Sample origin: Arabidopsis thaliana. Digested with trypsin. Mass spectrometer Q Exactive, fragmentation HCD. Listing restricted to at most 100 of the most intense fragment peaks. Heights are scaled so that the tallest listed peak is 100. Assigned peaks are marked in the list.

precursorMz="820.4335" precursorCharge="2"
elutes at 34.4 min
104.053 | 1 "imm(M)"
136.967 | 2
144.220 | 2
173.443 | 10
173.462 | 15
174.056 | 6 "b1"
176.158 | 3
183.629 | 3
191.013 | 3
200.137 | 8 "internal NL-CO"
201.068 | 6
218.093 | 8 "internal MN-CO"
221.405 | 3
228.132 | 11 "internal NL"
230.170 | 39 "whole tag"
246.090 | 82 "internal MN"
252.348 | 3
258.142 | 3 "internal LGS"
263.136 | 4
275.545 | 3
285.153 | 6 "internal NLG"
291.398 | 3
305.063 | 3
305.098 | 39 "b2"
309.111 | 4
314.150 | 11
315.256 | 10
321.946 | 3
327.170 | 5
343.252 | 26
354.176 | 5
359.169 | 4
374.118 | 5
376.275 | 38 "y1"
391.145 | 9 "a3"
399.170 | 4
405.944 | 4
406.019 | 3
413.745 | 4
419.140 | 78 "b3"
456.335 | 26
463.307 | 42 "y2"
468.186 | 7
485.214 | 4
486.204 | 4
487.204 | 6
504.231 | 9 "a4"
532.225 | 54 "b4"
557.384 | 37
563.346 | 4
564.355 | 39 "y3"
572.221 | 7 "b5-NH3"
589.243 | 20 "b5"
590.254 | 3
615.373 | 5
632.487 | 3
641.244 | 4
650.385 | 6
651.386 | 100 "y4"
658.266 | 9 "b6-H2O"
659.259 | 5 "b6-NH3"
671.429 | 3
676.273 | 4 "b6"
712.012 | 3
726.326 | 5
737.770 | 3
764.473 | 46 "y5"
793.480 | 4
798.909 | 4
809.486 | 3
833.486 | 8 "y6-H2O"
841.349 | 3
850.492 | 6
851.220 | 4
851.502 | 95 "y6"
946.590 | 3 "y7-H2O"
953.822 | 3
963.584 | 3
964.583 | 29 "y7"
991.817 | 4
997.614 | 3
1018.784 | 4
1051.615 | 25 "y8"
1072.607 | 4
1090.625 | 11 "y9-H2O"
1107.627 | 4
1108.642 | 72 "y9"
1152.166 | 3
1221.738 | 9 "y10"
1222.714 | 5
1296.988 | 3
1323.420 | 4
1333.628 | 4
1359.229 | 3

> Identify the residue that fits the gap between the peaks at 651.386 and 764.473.
The difference is 113.087, which corresponds to leucine or isoleucine (L/I), residue mass 113.084.

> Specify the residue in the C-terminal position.
Lysine, symbol K.

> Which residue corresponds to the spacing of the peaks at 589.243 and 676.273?
Between the peaks lies a gap of 87.030, matching serine (S), for which the residue mass is 87.032.

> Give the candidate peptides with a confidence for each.
[Acetyl]-MMNLGSLSLSTSK[TMT6plex] [0.99]

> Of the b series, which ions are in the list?
b1, b2, b3, b4, b5 and b6.

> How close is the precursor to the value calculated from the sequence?
Theoretical m/z = 820.4335, thus error = 0.0 ppm.

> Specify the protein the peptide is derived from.
4-alpha-glucanotransferase DPE2 (DPE2, Q8RXD9), residues 1 to 13; the same sequence is also encoded elsewhere (other genes: 3).